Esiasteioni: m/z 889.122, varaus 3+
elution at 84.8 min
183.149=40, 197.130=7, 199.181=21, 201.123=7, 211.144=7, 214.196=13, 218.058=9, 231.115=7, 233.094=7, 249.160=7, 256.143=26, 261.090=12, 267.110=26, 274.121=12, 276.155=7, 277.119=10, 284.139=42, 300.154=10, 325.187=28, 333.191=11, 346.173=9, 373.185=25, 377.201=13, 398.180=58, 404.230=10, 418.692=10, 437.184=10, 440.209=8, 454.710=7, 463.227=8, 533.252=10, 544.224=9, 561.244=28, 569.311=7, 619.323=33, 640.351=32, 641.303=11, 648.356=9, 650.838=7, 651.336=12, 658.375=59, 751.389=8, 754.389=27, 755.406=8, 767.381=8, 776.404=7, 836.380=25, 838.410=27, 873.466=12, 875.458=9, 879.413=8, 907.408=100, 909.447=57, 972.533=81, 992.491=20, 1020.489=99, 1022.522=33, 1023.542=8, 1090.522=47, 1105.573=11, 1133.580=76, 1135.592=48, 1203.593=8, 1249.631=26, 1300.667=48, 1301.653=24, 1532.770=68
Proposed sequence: HEPVGVC(+57.02)GAIIPWNYPVQMLAWK
Confidence in the match: secure
Modifications: carbamidomethylation on C7 | Explained intensity: 62% | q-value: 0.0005 | Protein's organism: Dreissena polymorpha | Observed mass: 2664.344 Da
Peaks accounted for:
333.191,y2
404.230,y3
648.356,y5
776.404,y6
972.533,y8
1135.592,y9
1249.631,y10
1532.770,y12
267.110,b2
463.227,b4
619.323,b6
836.380,b8
418.692,b8++
907.408,b9
1020.489,b10
1133.580,b11
838.410,b15-H2O++
879.413,a9
992.491,a10
183.149,IP-CO internal
197.130,PV internal
211.144,IP internal
218.058,C(+57.02)G internal
256.143,PW-CO internal
284.139,PW internal
325.187,PVQ internal
398.180,PWN internal
561.244,PWNY internal
569.311,PVQML internal
640.351,PVQMLA internal

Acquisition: Sampled organism(s): Dreissena polymorpha. For digestion, trypsin was used. Mass spectrometer used: Q Exactive HF.